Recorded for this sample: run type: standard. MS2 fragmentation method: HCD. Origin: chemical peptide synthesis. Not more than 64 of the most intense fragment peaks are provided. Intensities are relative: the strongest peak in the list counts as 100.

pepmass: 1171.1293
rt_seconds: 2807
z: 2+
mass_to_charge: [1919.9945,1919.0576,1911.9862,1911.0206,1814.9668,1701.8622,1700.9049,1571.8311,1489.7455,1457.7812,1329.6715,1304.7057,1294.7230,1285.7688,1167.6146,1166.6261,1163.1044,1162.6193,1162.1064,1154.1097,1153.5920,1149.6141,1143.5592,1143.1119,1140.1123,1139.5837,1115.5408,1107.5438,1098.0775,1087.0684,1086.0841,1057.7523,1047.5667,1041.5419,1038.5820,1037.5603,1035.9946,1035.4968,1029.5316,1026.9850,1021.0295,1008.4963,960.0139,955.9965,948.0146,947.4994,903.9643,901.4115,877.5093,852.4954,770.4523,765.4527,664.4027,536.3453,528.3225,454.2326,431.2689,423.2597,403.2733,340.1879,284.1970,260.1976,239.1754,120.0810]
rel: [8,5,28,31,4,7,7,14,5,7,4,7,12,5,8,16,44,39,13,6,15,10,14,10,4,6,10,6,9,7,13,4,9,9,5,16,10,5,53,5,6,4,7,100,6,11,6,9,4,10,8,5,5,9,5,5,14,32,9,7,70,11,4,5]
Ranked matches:
#1 GLIFPLENYKEGQSTQIYLK (confidence 99%)
Precursor error: +3.2 ppm | Intensity explained: 67% | Backbone bonds with an ion: 16 of 19 | Precursor neutral mass: 2340.244 Da | Order not fixed by the main ion series: G1-L2, L6-E7, G12-Q13
Assigned peaks:
- immonium F, 120.0810
- y2, 260.1976
- b3, 284.1970
- internal PLE, 340.1879
- a4, 403.2733
- y3, 423.2597
- b4, 431.2689
- internal PLEN, 454.2326
- b5, 528.3225
- y4, 536.3453
- y5, 664.4027
- y6, 765.4527
- b7, 770.4523
- y7, 852.4954
- y16-NH3²⁺, 947.4994
- y16²⁺, 955.9965
- b17²⁺, 960.0139
- y17-NH3²⁺, 1021.0295
- y17²⁺, 1029.5316
- y9, 1037.5603
- b18²⁺, 1041.5419
- b9, 1047.5667
- y18²⁺, 1086.0841
- b19²⁺, 1098.0775
- parent-H2O²⁺, 1162.1064
- parent-NH3²⁺, 1162.6193
- y10, 1166.6261
- y11, 1294.7230
- b11, 1304.7057
- y12, 1457.7812
- b13, 1489.7455
- y13, 1571.8311
- y16, 1911.0206